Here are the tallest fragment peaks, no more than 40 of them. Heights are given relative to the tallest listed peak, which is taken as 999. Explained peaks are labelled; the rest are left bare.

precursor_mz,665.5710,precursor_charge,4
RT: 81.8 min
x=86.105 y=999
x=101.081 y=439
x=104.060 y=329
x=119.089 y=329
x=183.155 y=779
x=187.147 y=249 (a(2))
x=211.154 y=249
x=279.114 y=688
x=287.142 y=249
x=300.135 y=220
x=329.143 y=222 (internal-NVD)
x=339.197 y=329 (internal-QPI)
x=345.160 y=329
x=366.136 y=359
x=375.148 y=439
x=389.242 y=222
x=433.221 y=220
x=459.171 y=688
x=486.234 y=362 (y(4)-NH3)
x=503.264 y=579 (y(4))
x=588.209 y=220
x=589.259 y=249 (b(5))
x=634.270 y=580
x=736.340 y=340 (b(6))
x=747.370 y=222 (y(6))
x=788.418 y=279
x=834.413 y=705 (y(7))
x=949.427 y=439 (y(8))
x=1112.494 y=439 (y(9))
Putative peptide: ITNEMFIQMTQPIYDSLMNVDR - likely, 65%; alternatively ITNEMFIQMTKPIYDSLMNVDR - long shot, 20%
The evidence is split between these peptides.
Observed mass: 2658.255 Da

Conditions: Sample details: organism: Helicobacter pylori. The peptides result from digestion with trypsin.